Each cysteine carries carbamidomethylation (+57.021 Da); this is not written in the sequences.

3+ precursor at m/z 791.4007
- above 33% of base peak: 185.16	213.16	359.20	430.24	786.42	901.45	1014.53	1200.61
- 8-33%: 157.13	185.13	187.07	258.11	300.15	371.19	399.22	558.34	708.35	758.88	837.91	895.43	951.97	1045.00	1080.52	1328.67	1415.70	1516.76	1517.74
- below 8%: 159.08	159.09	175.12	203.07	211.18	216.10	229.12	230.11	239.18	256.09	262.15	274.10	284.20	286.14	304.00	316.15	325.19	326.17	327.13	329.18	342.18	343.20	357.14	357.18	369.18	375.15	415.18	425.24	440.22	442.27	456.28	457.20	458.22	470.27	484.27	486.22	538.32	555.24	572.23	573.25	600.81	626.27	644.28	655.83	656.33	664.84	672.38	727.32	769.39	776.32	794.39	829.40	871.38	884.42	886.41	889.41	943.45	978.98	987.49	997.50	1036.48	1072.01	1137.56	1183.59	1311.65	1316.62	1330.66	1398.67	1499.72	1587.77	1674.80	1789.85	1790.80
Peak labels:
a2: 185.16
y3: 359.20
b2: 213.16
y4: 430.24
y10: 1200.61
y9: 1014.53
y8: 901.45
y7: 786.42
int. ADA: 258.11
int. LAD: 300.15
y15++: 837.91
y16++: 895.43
y12: 1415.70
int. LADA: 371.19
y20++: 1080.52
y13: 1516.76
y17++: 951.97
y13++: 758.88
int. AD: 187.07
b4: 399.22
y11: 1328.67
y19++: 1045.00
y5: 558.34
int. LA-CO: 157.13
y12++: 708.35
int. LA: 185.13
y20-NH3++: 1072.01
y6: 672.38
y18++: 987.49
b3: 284.20
y1: 175.12
int. DSA-H2O: 256.09
a5: 442.27
y11-NH3++: 656.33
y14++: 794.39
y11-NH3: 1311.65
int. SA: 159.08
y8-NH3: 884.42
b5: 470.27
y16-H2O++: 886.41
y14: 1587.77
y15-NH3++: 829.40
y10++: 600.81
int. DSAT: 375.15
y16: 1789.85
y17-NH3++: 943.45
int. SQ: 216.10
y12-NH3: 1398.67
int. DALD: 415.18
y9-NH3: 997.50
y10-NH3: 1183.59
y15: 1674.80
int. DSA: 274.10
y11-H2O++: 655.83
immonium W: 159.09
y11++: 664.84
y13-NH3: 1499.72
y7-NH3: 769.39
int. LD: 229.12
y2: 262.15
y3-NH3: 342.18
y18-NH3++: 978.98
y19-NH3++: 1036.48
int. DS: 203.07
int. LDNN: 457.20
int. LDS: 316.15
Sequence: VLADALDSATSQWLDNNKAPSR, 99%
Modifications: none
Formula: C101H162N30O36
Calculated monoisotopic mass: 2371.1768 Da
Precursor mass error: +1.5 ppm
Share of listed intensity explained: 88%
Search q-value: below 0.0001
Observed mass: 2371.180 Da
Residues the ladder does not order: V1-L2

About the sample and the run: Species sampled: Helicobacter cinaedi CCUG 18818 = ATCC BAA-847. Conditions of this sample: strain: ATCC BAA-847. Proteins were proteolysed with trypsin. Instrument | Q Exactive HF.